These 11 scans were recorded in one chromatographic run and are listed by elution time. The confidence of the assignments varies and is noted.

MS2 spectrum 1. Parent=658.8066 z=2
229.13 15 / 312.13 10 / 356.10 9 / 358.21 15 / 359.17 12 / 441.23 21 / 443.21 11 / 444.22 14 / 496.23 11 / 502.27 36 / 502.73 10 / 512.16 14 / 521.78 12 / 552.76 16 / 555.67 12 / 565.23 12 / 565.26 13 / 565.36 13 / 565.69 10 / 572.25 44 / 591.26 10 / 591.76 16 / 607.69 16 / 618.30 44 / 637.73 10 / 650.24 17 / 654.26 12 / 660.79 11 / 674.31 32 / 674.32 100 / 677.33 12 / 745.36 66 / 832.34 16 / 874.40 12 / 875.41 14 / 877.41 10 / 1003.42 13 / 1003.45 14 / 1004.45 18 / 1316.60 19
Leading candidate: VDVEEAGN[+0.9840]GQAAR - probable, 90%
Molecular formula: C52H85N17O23
Monoisotopic mass: 1315.6004 Da
Marked peaks: y5 (502.27), y7 (674.32), y8 (745.36), y9 (874.40), y10 (1003.45), b4 (443.21), b5 (572.25), y2-NH3 (229.13), parent (1316.60), y10+i (1004.45)

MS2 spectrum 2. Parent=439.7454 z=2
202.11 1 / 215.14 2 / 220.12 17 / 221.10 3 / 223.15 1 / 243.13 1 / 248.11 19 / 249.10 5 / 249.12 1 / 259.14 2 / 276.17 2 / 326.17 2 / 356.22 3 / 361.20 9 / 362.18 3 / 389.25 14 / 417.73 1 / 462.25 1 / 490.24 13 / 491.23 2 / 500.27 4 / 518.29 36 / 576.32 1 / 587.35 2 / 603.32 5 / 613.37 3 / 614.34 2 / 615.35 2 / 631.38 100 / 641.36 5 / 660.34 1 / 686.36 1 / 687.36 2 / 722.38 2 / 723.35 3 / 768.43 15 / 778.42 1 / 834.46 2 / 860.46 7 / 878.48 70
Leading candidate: not identified

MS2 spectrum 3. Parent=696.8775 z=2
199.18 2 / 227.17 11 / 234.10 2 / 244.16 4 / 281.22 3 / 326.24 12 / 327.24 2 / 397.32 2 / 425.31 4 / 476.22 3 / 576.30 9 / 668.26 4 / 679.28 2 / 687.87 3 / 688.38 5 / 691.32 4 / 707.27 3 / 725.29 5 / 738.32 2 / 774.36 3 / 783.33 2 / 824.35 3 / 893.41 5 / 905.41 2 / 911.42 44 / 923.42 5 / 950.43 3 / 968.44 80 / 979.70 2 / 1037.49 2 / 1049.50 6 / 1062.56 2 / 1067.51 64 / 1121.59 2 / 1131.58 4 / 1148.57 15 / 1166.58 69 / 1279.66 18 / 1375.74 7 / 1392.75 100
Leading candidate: IIVVGHT[-18.0106]DTSGSPK - probable, 85%
Molecular formula: C61H101N17O20
Monoisotopic mass: 1391.7409 Da
Marked peaks: y2 (244.16), y6 (576.30), y7 (691.32), y8 (774.36), y9 (911.42), y10 (968.44), y11 (1067.51), y12 (1166.58), y13 (1279.66), b2 (227.17), b3 (326.24), b4 (425.31), b11 (1062.56), y9-H2O (893.41), y10-H2O (950.43), y11-H2O (1049.50), y12-H2O (1148.57), b12-H2O (1131.58), a2 (199.18), a4 (397.32), parent-H2O²⁺ (687.87), parent (1392.75)

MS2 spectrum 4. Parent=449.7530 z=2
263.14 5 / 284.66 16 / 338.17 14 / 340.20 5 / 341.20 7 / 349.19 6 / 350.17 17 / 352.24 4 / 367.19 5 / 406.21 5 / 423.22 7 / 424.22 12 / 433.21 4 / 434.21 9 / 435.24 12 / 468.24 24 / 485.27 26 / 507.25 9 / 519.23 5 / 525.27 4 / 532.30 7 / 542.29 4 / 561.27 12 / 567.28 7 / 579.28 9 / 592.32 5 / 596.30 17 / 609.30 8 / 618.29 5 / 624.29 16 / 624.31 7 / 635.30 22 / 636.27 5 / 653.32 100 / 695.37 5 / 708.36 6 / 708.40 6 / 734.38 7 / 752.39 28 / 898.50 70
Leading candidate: GVLD[-18.0106]TQGVK - likely, 65%
Marked peaks: y5 (532.30), b5 (468.24), b6 (596.30), b7 (653.32), b8 (752.39), b4-H2O (349.19), b6-NH3 (579.28), b8-H2O (734.38), parent (898.50)

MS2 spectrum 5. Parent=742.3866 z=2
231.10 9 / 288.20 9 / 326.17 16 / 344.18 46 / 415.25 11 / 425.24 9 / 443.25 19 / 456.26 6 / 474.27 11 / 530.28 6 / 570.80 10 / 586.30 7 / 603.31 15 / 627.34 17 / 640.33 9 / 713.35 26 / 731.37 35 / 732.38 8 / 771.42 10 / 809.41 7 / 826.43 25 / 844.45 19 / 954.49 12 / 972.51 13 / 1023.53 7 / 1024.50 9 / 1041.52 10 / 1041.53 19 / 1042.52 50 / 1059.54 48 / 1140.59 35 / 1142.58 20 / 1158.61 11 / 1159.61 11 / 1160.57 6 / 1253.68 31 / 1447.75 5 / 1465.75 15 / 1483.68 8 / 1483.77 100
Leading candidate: TELVS[-18.0106]QLQEGEIR - possible, 60%
Marked peaks: y2 (288.20), y4 (474.27), y5 (603.31), y6 (731.37), y7 (844.45), y8 (972.51), y9 (1041.53), y10 (1140.59), y10²⁺ (570.80), y11 (1253.68), y11²⁺ (627.34), b2 (231.10), b3 (344.18), b4 (443.25), b6 (640.33), y4-H2O (456.26), y6-H2O (713.35), y7-H2O (826.43), y8-H2O (954.49), y9-H2O (1023.53), y9-NH3 (1024.50), b3-H2O (326.17), b4-H2O (425.24), a4 (415.25), parent (1483.77)

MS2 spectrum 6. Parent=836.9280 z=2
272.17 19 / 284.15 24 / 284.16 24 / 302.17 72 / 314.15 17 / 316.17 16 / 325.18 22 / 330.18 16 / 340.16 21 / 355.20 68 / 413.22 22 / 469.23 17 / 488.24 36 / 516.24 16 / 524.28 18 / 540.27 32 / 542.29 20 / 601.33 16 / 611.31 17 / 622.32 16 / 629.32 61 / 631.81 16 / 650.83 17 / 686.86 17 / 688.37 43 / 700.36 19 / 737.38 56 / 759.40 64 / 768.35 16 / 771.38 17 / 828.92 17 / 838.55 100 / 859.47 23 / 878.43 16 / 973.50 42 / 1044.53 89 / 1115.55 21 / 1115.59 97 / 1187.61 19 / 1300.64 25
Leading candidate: SITAGGAAADVASLESPR - confident, 99%
Molecular formula: C69H117N21O27
Monoisotopic mass: 1671.8428 Da
Peptide ends: one end was not made by the enzyme
Marked peaks: y2 (272.17), y4 (488.24), y5 (601.33), y6 (688.37), y7 (759.40), y9 (973.50), y10 (1044.53), y11 (1115.55), y13²⁺ (622.32), y14 (1300.64), y14²⁺ (650.83), b3 (302.17), b8 (629.32), b9 (700.36), b3-H2O (284.16), b4-H2O (355.20), b6-H2O (469.23), b7-H2O (540.27), b8-H2O (611.31)

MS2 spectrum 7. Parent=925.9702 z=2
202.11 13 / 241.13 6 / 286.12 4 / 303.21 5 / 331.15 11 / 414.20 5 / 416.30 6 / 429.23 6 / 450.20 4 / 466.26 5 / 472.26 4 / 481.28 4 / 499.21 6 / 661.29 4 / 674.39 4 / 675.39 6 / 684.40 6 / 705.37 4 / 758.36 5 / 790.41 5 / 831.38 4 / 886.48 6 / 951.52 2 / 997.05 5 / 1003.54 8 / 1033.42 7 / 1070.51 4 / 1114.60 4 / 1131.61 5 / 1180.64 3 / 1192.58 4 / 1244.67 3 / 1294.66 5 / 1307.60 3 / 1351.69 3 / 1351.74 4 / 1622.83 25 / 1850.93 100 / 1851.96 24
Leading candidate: PMTVAGYQTLDEELKR - confident, 99%
Molecular formula: C80H131N21O27S
Monoisotopic mass: 1849.9244 Da
Peptide ends: one end was not made by the enzyme
Marked peaks: y2 (303.21), y3 (416.30), y5 (674.39), y8 (1003.54), y9 (1131.61), y10 (1294.66), y11 (1351.69), y14 (1622.83), b8-NH3 (831.38), parent (1850.93)

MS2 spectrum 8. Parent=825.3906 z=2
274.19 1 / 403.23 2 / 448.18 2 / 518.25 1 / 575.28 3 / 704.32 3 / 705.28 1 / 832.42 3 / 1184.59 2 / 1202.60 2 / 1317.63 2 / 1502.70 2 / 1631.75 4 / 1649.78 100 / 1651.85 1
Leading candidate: FGQDQEIKEGDEVR - confident, 99%
Molecular formula: C69H108N20O27
Monoisotopic mass: 1648.7693 Da
Peptide ends: one end was not made by the enzyme
Marked peaks: y2 (274.19), y3 (403.23), y4 (518.25), y5 (575.28), y6 (704.32), y7 (832.42), y10 (1202.60), y11 (1317.63), y13 (1502.70), b4 (448.18), b6 (705.28), y10-H2O (1184.59), parent (1649.78)

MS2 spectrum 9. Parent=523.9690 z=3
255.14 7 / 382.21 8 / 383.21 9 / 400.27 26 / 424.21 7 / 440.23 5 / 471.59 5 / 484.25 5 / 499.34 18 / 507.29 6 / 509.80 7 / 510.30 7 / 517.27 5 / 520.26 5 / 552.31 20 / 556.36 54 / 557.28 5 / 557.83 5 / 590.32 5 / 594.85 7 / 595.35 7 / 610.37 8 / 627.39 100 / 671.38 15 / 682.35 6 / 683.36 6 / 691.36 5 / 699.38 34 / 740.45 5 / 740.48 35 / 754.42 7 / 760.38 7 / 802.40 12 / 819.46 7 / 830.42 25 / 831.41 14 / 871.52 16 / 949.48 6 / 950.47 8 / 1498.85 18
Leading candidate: AVT[-18.0106]QGIFMLAGVKPR - probable, 85%
Molecular formula: C72H120N20O17S
Monoisotopic mass: 1568.8861 Da
Marked peaks: y3 (400.27), y4 (499.34), y5 (556.36), y6 (627.39), y7 (740.48), y8 (871.52), y9²⁺ (509.80), y11²⁺ (594.85), y14 (1498.85), b4 (382.21), b6 (552.31), b7 (699.38), b8 (830.42), y6-NH3 (610.37), y10-NH3²⁺ (557.83), b7-NH3 (682.35), a7 (671.38), y9²⁺+i (510.30), y11²⁺+i (595.35)

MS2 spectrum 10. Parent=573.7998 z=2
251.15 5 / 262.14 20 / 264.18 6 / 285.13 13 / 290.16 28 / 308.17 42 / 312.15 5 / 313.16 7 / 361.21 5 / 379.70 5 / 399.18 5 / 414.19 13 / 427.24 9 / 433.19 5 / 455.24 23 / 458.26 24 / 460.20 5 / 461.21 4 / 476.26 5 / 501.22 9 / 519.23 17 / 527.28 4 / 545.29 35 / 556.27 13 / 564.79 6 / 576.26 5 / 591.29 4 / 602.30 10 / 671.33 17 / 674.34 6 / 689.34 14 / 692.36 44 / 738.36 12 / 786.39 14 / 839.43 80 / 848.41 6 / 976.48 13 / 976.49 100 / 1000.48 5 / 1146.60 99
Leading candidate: GIHFFSPVDK - confident, 99%
Molecular formula: C55H79N13O14
Monoisotopic mass: 1145.5869 Da
Peptide ends: one end was not made by the enzyme
Marked peaks: y2 (262.14), y3 (361.21), y4 (458.26), y5 (545.29), y6 (692.36), y7 (839.43), y8 (976.49), b3 (308.17), b4 (455.24), b5 (602.30), b6 (689.34), b7 (786.39), b9 (1000.48), y5-H2O (527.28), y6-H2O (674.34), b3-H2O (290.16), b6-H2O (671.33), parent-H2O²⁺ (564.79), parent (1146.60), int(IH) (251.15), int(HF) (285.13), int(PVD) (312.15), int(SPVD) (399.18), int(HFFS) (519.23)

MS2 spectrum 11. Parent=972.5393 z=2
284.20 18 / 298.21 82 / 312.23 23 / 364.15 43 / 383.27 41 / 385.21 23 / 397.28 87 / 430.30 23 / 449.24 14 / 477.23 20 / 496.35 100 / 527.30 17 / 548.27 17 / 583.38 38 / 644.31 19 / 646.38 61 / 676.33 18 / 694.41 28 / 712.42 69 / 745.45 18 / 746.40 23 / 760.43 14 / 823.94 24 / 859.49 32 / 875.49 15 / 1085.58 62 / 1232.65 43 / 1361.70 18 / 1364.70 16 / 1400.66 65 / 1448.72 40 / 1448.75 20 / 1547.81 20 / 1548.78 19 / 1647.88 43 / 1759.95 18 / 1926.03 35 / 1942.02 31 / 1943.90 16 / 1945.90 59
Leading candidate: IAIVVSQ[+0.9840]FNPEVTDGLLK - confident, 98%
Molecular formula: C89H146N20O28
Monoisotopic mass: 1943.0615 Da
Marked peaks: y4 (430.30), y6 (646.38), y7 (745.45), y10 (1085.58), y11 (1232.65), y12 (1361.70), y13 (1448.72), y14 (1547.81), y15²⁺ (823.94), y16 (1759.95), b3 (298.21), b4 (397.28), b5 (496.35), b6 (583.38), b7 (712.42), b8 (859.49), b7-H2O (694.41), int(AIV) (284.20), int(IVV) (312.23), int(SQ[+0.9840]F) (364.15), int(AIVV) (383.27)

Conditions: Sample: Caulobacter vibrioides NA1000. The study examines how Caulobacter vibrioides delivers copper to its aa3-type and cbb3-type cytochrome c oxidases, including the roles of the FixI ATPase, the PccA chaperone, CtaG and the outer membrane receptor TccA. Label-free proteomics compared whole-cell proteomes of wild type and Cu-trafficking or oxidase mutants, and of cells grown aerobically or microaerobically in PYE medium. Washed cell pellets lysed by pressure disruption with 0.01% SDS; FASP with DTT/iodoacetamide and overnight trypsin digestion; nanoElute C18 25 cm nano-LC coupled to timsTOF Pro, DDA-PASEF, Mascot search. Recorded for this sample: strain: NA1000; material: whole cells. Digestion protease: trypsin. Instrument | timsTOF Pro.